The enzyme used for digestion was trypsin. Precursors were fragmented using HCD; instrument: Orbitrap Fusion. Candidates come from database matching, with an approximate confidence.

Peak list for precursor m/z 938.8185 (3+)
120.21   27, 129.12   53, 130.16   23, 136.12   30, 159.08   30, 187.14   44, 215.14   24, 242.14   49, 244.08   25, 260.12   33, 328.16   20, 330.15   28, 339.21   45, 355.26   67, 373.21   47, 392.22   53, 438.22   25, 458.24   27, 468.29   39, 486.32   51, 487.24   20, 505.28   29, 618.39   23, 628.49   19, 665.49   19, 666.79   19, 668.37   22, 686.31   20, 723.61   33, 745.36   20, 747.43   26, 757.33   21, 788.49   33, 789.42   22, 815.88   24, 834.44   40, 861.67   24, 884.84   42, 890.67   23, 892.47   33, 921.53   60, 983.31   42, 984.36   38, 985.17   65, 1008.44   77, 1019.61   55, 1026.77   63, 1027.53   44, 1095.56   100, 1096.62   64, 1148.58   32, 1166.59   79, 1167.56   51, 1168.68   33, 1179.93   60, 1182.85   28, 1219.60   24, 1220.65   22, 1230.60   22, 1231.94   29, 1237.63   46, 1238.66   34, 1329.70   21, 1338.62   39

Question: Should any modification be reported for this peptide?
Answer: No, nothing to report.

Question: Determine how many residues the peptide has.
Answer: Residue count: 27.

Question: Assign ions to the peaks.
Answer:
392.22: y4
618.39: y6
747.43: y7
834.44: y8
1095.56: y11
1166.59: y12
1237.63: y13
159.08: b2
260.12: b3
373.21: b4
892.47: b8
1230.60: b11
1329.70: b12
1148.58: y12-18
1219.60: y13-18
1220.65: y13-17
468.29: b5-18
339.21: int(QPL)

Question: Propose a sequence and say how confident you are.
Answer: SATLLYDQPLQVFTAASSSSELLSGTK
Probability: 99%

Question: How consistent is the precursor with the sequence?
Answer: The m/z calculates to 938.8184, so the error is +0.1 ppm.